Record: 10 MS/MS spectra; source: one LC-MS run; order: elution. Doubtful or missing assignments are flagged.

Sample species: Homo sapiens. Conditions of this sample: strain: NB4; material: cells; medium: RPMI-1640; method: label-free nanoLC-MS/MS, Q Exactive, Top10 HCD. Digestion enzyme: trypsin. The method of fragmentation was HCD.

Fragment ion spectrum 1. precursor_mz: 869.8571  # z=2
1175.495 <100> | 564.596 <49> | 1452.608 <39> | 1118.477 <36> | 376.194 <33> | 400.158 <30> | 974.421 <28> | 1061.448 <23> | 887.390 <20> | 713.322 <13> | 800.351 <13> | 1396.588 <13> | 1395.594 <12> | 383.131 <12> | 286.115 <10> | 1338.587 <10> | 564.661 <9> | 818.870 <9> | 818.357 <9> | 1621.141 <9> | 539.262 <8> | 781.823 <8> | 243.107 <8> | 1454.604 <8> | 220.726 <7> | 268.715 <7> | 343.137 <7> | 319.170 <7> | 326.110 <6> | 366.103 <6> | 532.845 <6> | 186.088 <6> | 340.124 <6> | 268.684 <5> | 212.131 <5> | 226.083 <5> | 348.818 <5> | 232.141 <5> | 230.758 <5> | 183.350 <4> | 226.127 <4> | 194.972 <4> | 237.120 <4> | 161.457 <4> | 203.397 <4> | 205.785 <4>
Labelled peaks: 232.141 = y2 | 319.170 = y3 | 376.194 = y4 | 539.262 = y5 | 713.322 = y7 | 800.351 = y8 | 887.390 = y9 | 974.421 = y10 | 1061.448 = y11 | 1118.477 = y12 | 1175.495 = y13 | 1395.594 = y15 | 1452.608 = y16 | 286.115 = b2 | 343.137 = b3 | 400.158 = b4 | 781.823 = y17-H2O++ | 326.110 = b3-NH3 | 383.131 = b4-NH3 | 186.088 = int(QG) | 243.107 = int(QGG) | 1396.588 = y15 13C
Proposed peptides:
1. [Carbamyl]-NQGGYGGSSSSSSYGSGR via the M+1 peak [fairly high]
Share of listed intensity explained: 70%

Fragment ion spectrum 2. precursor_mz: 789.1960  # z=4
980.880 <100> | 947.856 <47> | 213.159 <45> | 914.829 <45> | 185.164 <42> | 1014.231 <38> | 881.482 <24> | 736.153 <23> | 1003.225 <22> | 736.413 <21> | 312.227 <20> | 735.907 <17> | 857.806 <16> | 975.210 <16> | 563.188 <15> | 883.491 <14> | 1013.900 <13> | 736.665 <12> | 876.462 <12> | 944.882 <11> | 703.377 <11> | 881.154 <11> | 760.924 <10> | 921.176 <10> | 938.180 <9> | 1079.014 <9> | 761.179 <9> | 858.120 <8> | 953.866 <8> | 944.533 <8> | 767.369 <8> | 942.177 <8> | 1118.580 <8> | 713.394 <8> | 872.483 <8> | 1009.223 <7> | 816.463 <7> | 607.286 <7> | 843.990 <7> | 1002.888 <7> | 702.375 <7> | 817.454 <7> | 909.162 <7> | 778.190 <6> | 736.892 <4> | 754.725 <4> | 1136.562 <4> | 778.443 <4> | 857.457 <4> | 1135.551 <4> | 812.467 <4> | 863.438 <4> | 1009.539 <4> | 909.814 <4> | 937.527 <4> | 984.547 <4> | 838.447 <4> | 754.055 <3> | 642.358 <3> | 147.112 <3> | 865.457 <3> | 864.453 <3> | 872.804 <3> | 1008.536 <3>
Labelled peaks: 147.112 = y1 | 843.990 = y14++ | 857.457 = y22+++ | 881.154 = y23+++ | 914.829 = y24+++ | 947.856 = y25+++ | 980.880 = y26+++ | 735.907 = y26++++ | 1013.900 = y27+++ | 213.159 = b2 | 312.227 = b3 | 953.866 = b26+++ | 1002.888 = b27+++ | 703.377 = y6-NH3 | 185.164 = a2 | 736.153 = y26++++ 13C | 881.482 = y23+++ 13C | 1003.225 = b27+++ 13C | 1014.231 = y27+++ 13C
Proposed peptides:
1. IVVVTAGVRQQEGESRLNLVQRNVNVFK via the M+1 peak [medium]

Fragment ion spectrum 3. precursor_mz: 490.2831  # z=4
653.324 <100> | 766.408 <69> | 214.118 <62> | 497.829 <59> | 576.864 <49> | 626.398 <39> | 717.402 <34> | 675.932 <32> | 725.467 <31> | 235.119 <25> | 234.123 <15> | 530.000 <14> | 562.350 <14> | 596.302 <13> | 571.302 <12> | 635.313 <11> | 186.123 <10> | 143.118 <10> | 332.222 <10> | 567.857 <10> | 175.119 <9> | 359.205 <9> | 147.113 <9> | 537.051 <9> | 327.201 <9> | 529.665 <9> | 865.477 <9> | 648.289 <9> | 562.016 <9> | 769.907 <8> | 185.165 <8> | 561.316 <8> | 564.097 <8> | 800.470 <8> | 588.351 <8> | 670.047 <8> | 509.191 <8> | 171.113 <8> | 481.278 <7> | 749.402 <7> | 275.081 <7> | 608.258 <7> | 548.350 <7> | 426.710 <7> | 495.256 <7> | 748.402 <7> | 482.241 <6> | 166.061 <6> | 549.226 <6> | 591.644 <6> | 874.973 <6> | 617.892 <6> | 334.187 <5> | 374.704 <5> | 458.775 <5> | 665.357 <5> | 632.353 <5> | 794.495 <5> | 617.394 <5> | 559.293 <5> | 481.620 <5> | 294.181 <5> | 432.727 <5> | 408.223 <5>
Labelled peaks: 175.119 = y1 | 497.829 = y9++ | 332.222 = y9+++ | 548.350 = y10++ | 576.864 = y11++ | 626.398 = y12++ | 675.932 = y13++ | 725.467 = y14++ | 529.665 = y15+++ | 562.016 = y16+++ | 275.081 = b2 | 509.191 = b4 | 608.258 = b5 | 567.857 = y11-H2O++ | 617.394 = y12-H2O++ | 334.187 = int(PHV) | 530.000 = y15+++ 13C | 562.350 = y16+++ 13C | 617.892 = y12-H2O++ 13C
Proposed peptides:
1. NC[Carbamidomethyl]PHVVVGTPGRILALVR [high]
Precursor error: -0.5 ppm
Share of listed intensity explained: 36%
Species: Homo sapiens

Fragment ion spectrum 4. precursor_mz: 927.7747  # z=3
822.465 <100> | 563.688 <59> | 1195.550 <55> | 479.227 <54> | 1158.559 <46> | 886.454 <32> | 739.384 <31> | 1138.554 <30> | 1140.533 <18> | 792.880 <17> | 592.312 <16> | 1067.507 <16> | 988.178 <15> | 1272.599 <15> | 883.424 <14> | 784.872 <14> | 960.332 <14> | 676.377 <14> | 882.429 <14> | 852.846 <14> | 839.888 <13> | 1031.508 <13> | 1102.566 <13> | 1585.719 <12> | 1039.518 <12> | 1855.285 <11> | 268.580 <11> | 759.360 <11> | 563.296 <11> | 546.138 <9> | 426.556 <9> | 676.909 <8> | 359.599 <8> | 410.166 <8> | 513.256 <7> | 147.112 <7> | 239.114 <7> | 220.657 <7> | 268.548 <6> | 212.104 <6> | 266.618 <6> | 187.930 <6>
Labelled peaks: 147.112 = y1 | 479.227 = y4 | 592.312 = y5 | 739.384 = y6 | 886.454 = y7 | 1158.559 = y10 | 1272.599 = y11 | 792.880 = y14++ | 239.114 = b2 | 1140.533 = b12
Proposed peptides:
1. HTGSGILSMANAGPNTNGSQFFIC[Carbamidomethyl]TAK [fairly high]
Precursor error: +0.4 ppm
Share of listed intensity explained: 31%

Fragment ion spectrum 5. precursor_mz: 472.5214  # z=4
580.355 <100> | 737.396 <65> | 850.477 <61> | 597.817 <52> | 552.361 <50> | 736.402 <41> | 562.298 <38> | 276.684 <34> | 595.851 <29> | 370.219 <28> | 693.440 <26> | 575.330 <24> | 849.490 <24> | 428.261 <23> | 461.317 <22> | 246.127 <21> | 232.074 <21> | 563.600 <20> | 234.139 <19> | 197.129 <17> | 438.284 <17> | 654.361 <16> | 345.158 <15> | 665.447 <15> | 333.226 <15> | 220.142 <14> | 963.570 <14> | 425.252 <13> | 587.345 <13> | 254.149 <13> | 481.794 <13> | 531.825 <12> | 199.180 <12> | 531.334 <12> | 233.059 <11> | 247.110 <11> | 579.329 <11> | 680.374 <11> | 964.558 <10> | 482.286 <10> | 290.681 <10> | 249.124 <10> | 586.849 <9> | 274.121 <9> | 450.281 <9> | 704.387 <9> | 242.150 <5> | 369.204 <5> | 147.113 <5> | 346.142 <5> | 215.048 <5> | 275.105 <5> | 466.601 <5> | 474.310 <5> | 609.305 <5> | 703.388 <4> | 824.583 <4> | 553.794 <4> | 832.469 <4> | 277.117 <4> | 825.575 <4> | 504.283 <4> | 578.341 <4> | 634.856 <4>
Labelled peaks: 147.113 = y1 | 450.281 = y3 | 579.329 = y4 | 680.374 = y5 | 737.396 = y6 | 369.204 = y6++ | 850.477 = y7 | 963.570 = y8 | 482.286 = y8++ | 562.298 = y9++ | 597.817 = y10++ | 654.361 = y11++ | 370.219 = b4 | 234.139 = b5++ | 580.355 = b6 | 290.681 = b6++ | 693.440 = b7 | 832.469 = y7-H2O | 553.794 = y9-NH3++ | 552.361 = a6 | 665.447 = a7 | 232.074 = int(AC[Carbamidomethyl]) | 246.127 = int(C[Carbamidomethyl]I-CO) | 249.124 = int(Q[Deamidated]F-CO) | 254.149 = int(VGP) | 274.121 = int(C[Carbamidomethyl]I) | 277.117 = int(Q[Deamidated]F) | 345.158 = int(LAC[Carbamidomethyl])
Proposed peptides:
1. GRVGPLLAC[Carbamidomethyl]IIGTQ[Deamidated]FRK [high]
Precursor error: +0.2 ppm
Share of listed intensity explained: 58%
Species: Homo sapiens

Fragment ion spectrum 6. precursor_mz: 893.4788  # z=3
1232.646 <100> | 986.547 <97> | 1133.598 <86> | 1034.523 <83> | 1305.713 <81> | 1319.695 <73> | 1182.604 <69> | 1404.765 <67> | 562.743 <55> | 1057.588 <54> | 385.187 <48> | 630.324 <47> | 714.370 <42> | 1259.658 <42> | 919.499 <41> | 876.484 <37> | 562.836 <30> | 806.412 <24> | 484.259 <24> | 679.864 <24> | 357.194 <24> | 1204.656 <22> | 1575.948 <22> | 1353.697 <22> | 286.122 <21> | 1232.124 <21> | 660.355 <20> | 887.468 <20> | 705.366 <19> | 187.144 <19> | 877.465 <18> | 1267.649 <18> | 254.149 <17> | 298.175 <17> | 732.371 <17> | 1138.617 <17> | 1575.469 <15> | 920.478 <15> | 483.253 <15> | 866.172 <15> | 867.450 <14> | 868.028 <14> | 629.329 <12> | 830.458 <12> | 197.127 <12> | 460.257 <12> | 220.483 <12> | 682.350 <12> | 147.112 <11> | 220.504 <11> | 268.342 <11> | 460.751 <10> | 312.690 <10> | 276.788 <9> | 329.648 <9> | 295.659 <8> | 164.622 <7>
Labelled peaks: 147.112 = y1 | 705.366 = y5 | 806.412 = y6 | 919.499 = y7 | 460.257 = y7++ | 1034.523 = y8 | 1133.598 = y9 | 1232.646 = y10 | 1319.695 = y11 | 660.355 = y11++ | 1232.124 = y22++ | 876.484 = b8 | 1259.658 = b12 | 630.324 = b12++ | 679.864 = b13++ | 197.127 = b2-H2O | 254.149 = b3-H2O | 385.187 = b4-H2O | 714.370 = b14-H2O++ | 187.144 = a2 | 887.468 = precursor-NH3+++ | 298.175 = int(VPT) | 483.253 = int(PTANV)
Proposed peptides:
1. LTGMAFRVPTANVSVVDLTC[Carbamidomethyl]RLEK via the M+1 peak [fairly high]
Share of listed intensity explained: 49%
Species: Homo sapiens

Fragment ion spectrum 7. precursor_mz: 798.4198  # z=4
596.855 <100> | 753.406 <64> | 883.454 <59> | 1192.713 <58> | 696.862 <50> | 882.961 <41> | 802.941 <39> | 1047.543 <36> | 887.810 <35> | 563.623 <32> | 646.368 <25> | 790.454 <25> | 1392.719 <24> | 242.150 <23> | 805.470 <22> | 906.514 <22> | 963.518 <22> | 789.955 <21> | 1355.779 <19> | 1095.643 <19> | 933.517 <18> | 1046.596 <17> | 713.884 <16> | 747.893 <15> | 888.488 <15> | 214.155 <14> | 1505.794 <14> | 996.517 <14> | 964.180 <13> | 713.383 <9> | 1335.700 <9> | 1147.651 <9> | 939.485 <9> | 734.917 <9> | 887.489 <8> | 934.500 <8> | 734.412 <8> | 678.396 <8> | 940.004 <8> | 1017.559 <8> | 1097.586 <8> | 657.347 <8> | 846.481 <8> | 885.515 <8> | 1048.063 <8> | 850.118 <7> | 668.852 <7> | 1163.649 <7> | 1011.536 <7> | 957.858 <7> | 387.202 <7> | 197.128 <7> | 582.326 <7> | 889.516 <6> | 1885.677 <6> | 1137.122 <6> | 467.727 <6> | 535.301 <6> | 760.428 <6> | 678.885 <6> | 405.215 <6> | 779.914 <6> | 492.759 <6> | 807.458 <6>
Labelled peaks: 805.470 = y7 | 906.514 = y8 | 1163.649 = y11 | 582.326 = y11++ | 1335.700 = y13 | 1392.719 = y14 | 696.862 = y14++ | 1505.794 = y15 | 753.406 = y15++ | 802.941 = y16++ | 882.961 = y17++ | 996.517 = y19++ | 887.489 = y25+++ | 492.759 = b9++ | 1097.586 = b10 | 713.383 = b13++ | 713.884 = b13++ 13C
Proposed peptides:
1. AAC[Carbamidomethyl]NLLQRGITNLC[Carbamidomethyl]VIGGDGSLTGANLFRK via the M+1 peak [medium]
2. AAC[Carbamidomethyl]NLLQRGITN[Deamidated]LC[Carbamidomethyl]VIGGDGSLTGANLFRK [very low]
Species: Homo sapiens

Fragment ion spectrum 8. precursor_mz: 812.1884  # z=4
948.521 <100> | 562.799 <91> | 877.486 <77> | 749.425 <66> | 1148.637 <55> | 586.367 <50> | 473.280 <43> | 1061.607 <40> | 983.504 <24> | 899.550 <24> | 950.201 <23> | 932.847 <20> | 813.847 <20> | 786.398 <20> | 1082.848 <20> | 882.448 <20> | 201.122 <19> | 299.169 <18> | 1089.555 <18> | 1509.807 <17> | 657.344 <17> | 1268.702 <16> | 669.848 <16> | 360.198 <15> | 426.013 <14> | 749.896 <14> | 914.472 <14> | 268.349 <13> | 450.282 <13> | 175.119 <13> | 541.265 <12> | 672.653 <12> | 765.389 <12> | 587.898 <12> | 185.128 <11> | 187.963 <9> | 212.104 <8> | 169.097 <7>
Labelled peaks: 175.119 = y1 | 360.198 = y3 | 473.280 = y4 | 586.367 = y5 | 749.425 = y6 | 877.486 = y7 | 948.521 = y8 | 1061.607 = y9 | 1148.637 = y10 | 185.128 = b2 | 299.169 = b3 | 1509.807 = b15 | 983.504 = b21-H2O++ | 201.122 = int(VT) | 212.104 = int(NP)
Proposed peptides:
1. IANPVEGSSGRQVTITGSAASISLAQYLINAR via the M+1 peak [fairly high]
Share of listed intensity explained: 56%
Species: Homo sapiens

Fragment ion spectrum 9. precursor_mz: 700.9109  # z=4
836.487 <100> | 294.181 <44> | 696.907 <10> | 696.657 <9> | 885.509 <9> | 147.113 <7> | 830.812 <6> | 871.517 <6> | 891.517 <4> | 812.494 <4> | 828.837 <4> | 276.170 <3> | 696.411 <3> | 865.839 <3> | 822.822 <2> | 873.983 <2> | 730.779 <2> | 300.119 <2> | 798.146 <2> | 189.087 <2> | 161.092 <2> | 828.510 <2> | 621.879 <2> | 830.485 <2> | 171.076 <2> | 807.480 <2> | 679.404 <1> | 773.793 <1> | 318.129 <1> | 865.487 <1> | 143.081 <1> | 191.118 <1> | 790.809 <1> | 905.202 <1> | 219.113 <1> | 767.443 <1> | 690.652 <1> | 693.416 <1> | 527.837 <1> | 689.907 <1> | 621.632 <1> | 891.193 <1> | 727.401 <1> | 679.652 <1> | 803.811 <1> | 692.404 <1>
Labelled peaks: 147.113 = y1 | 294.181 = y2 | 873.983 = y14++ | 790.809 = y19+++ | 828.510 = y20+++ | 621.632 = y20++++ | 871.517 = y21+++ | 905.202 = y22+++ | 189.087 = b2 | 318.129 = b3 | 527.837 = b9++ | 798.146 = b20+++ | 836.487 = b21+++ | 885.509 = b22+++ | 276.170 = y2-H2O | 171.076 = b2-H2O | 300.119 = b3-H2O | 161.092 = a2 | 696.411 = precursor-H2O++++ | 696.657 = precursor-NH3++++ | 621.879 = y20++++ 13C | 696.907 = precursor-NH3++++ 13C
Proposed peptides:
1. STELLIRKLPFQRLVREIAQDFK [fairly high]
Precursor error: +0.8 ppm
Share of listed intensity explained: 82%

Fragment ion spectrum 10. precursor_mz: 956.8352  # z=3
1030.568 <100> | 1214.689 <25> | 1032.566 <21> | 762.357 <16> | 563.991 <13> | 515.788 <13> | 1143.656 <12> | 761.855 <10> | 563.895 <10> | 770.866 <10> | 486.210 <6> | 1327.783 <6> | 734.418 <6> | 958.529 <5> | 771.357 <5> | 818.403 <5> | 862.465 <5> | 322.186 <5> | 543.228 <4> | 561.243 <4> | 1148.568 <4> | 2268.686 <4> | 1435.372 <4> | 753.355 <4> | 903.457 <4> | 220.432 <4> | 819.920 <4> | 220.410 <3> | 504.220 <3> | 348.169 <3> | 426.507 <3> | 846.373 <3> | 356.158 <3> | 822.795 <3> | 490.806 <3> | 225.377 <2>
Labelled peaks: 322.186 = y2 | 734.418 = y6 | 1030.568 = y9 | 515.788 = y9++ | 1143.656 = y10 | 1214.689 = y11 | 1327.783 = y12 | 504.220 = b7 | 561.243 = b8 | 486.210 = b7-H2O | 543.228 = b8-H2O
Proposed peptides:
1. GGGGFGAGPGPGGLQSGQTIALPAQGLIEFR via the M+1 peak [fairly high]
Share of listed intensity explained: 55%
Species: Homo sapiens